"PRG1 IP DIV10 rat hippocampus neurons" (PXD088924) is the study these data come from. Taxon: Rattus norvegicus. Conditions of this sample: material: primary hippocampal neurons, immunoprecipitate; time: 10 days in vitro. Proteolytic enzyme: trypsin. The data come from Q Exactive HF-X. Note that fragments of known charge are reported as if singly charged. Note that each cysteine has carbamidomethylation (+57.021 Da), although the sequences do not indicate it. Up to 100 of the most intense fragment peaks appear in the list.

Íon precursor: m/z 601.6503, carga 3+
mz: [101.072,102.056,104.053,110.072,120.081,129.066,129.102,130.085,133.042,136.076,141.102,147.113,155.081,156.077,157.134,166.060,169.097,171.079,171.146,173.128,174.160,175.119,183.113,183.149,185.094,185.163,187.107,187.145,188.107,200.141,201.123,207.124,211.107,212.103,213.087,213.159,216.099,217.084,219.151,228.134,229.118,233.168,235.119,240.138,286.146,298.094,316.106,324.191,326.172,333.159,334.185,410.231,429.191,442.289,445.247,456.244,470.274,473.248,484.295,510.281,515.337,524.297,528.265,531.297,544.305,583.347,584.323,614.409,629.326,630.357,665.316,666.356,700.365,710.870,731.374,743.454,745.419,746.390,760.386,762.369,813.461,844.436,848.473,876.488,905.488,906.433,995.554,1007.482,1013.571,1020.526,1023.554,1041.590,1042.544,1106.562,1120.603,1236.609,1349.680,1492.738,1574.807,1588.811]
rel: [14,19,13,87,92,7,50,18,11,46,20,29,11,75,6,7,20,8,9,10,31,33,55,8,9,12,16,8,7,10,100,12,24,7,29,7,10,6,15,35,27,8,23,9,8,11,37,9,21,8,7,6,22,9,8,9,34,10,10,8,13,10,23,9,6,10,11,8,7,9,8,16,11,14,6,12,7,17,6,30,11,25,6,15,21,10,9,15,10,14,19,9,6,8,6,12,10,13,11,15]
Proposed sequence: EVLADRPLFPHVLCH
Confidence: confident, 99%
Calculated mass: 1801.9298 Da
Share of listed intensity explained: 38%
Protein match: Heterogeneous nuclear ribonucleoprotein U (Hnrnpu, Q6IMY8)
Neutral mass: 1801.929 Da
Peaks accounted for:
- 156.08: y1
- 316.11: y2
- 429.19: y3
- 665.32: y5
- 333.16: y5++
- 762.37: y6
- 731.37: y12++
- 1574.81: y13
- 229.12: b2
- 528.27: b5
- 298.09: y2-H2O
- 211.11: b2-H2O
- 324.19: b3-H2O
- 666.36: b6-H2O
- 876.49: b8-H2O
- 1023.55: b9-H2O
- 1120.60: b10-H2O
- 102.06: a1
- 201.12: a2
- 334.19: PHV internal
- 110.07: immonium H
- 120.08: immonium F
- 133.04: immonium C(cam)